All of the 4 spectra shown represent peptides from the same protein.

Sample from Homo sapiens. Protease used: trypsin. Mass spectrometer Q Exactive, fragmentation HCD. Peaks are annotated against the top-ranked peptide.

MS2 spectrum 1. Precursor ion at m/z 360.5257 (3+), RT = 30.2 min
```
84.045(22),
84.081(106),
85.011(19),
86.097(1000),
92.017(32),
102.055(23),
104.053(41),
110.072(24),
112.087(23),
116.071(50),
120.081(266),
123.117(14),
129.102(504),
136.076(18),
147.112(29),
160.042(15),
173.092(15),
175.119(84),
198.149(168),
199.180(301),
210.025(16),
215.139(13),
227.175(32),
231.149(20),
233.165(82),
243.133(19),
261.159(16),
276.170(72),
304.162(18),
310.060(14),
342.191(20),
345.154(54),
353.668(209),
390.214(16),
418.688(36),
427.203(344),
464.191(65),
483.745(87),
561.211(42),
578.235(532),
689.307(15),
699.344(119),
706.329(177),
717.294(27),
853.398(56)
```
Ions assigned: 175.119 = y1+, 304.162 = y2+, 464.191 = y3+, 578.235 = y4+, 706.329 = y5+, 353.668 = y5++, 853.398 = y6+, 427.203 = y6++, 483.745 = y7++, 227.175 = b2+, 561.211 = y4-NH3+, 689.307 = y5-NH3+, 345.154 = y5-NH3++, 418.688 = y6-NH3++, 199.180 = a2+, 233.165 = internal IF-CO, 261.159 = internal IF, 276.170 = internal FK, 390.214 = internal FKN, 84.045 = immonium E-H2O, 84.081 = immonium K-NH3, 86.097 = immonium L/I, 102.055 = immonium E, 112.087 = immonium R-NH3, 120.081 = immonium F
Likeliest peptide: LIFKNC[+57.0215]ER
Estimated confidence: firm, 99%

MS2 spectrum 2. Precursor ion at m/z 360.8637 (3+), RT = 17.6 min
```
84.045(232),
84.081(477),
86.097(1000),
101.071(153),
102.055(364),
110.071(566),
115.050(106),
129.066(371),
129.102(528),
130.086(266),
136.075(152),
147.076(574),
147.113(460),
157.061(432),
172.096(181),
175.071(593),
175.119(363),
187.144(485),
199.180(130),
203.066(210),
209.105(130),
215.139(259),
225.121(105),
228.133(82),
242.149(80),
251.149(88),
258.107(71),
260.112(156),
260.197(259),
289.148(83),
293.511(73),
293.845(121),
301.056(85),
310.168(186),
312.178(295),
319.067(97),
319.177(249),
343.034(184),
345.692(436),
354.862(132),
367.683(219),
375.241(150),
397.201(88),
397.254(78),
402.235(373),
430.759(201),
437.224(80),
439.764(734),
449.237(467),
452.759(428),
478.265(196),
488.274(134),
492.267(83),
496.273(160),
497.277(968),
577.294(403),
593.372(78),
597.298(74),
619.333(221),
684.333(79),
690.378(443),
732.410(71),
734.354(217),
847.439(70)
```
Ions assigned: 147.113 = y1+, 260.197 = y2+, 397.254 = y3+, 593.372 = y5+, 375.241 = y6++, 439.764 = y7++, 293.511 = y7+++, 497.277 = y8++, 203.066 = b2+, 684.333 = b6+, 129.102 = y1-H2O+, 130.086 = y1-NH3+, 430.759 = y7-H2O++, 488.274 = y8-H2O++, 175.071 = a2+, 354.862 = p-H2O+++, 84.045 = immonium E-H2O, 84.081 = immonium K-NH3, 86.097 = immonium L/I, 102.055 = immonium E, 110.071 = immonium H
Likeliest peptide: SDERPVHIK
Estimated confidence: firm, 99%

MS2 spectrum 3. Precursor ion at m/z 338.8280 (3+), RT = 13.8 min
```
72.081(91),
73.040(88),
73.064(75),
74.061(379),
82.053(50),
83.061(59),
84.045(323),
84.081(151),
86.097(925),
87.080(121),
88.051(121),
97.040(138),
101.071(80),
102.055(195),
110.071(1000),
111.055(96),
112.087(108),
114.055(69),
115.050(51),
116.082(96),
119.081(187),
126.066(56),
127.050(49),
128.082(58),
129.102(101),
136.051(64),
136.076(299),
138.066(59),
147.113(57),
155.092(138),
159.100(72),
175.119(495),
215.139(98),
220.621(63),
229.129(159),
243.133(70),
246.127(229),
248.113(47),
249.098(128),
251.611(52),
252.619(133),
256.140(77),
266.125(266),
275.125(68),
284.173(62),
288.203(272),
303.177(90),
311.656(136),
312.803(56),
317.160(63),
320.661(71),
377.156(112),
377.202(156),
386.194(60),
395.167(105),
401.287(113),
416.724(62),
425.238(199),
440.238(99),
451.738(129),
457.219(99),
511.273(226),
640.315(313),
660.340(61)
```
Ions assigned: 175.119 = y1+, 303.177 = y2+, 440.238 = y3+, 220.621 = y3++, 511.273 = y4+, 256.140 = y4++, 640.315 = y5+, 320.661 = y5++, 377.202 = y6++, 457.219 = y7++, 311.656 = y5-H2O++, 74.061 = a1+, 215.139 = internal IE-CO, 243.133 = internal IE, 266.125 = internal HQ, 84.045 = immonium E-H2O, 86.097 = immonium L/I, 101.071 = immonium Q, 102.055 = immonium E, 110.071 = immonium H, 112.087 = immonium R-NH3
Likeliest peptide: TC[+57.0215]IEAHQR
Estimated confidence: good, 90%

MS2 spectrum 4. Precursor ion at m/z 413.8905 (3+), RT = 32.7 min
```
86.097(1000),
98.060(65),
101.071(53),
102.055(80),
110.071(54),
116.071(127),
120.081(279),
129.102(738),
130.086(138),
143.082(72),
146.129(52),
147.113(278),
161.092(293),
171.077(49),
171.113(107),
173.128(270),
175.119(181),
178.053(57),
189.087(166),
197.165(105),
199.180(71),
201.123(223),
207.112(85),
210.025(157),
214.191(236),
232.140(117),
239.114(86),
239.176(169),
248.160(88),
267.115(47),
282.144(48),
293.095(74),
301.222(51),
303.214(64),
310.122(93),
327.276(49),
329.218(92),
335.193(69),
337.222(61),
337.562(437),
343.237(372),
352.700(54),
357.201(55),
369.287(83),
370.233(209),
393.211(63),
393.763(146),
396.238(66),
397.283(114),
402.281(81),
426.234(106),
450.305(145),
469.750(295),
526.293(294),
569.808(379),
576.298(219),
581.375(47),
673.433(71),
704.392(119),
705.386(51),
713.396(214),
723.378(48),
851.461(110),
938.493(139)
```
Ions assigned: 147.113 = y1+, 576.298 = y5+, 704.392 = y6+, 352.700 = y6++, 851.461 = y7+, 426.234 = y7++, 938.493 = y8+, 469.750 = y8++, 526.293 = y9++, 569.808 = y10++, 189.087 = b2+, 129.102 = y1-H2O+, 130.086 = y1-NH3+, 171.077 = b2-H2O+, 161.092 = a2+, 86.097 = immonium L/I, 101.071 = immonium Q, 120.081 = immonium F
Likeliest peptide: TSLSFKSDQVK
Estimated confidence: firm, 99%

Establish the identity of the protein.
E3 ubiquitin-protein ligase TRIM33 (TRIM33, Q9UPN9).

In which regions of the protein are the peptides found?
TCIEAHQR (240-247), TSLSFKSDQVK (764-774), LIFKNCER (1030-1037), SDERPVHIK (1119-1127).

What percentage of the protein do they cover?
The peptides cover 36 of the 1127 residues, i.e. 3%.